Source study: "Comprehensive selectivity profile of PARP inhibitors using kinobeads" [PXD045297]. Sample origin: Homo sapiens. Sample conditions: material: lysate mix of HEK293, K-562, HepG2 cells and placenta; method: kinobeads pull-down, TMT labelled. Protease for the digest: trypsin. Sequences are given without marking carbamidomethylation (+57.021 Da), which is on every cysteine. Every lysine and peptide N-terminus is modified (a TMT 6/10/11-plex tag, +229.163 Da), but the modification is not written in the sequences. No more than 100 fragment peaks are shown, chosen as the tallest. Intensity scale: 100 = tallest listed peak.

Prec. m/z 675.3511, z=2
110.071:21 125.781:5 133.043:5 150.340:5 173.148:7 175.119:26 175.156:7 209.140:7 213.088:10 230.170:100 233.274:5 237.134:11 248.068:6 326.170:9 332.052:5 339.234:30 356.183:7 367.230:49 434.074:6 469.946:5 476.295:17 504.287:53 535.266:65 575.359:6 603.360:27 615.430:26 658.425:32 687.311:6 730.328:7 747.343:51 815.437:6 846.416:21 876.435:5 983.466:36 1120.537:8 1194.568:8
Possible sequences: {"HHVPDLSCR": "99%"}
Mods: only the fixed ones
Elemental formula: C54[13C]4H93N18[15N]O16S
Precursor mass error: +0.3 ppm
Cleavages seen: 5 of 8
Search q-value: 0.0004
Species: Homo sapiens
Measured neutral mass: 1348.688 Da
Marked peaks: intact tag 230.170, y4 535.266, b2 504.287, y6 747.343, b1 367.230, y8 983.466, a1 339.234, b3 603.360, y1 175.119, Imm-H 110.071, y7 846.416, a2 476.295, int(HV) 237.134, int(PD) 213.088, int(PDL) 326.170, int(HV-28) 209.140, y6-17 730.328, b5 815.437, a3 575.359, int(SC) 248.068, Imm-C(cam) 133.043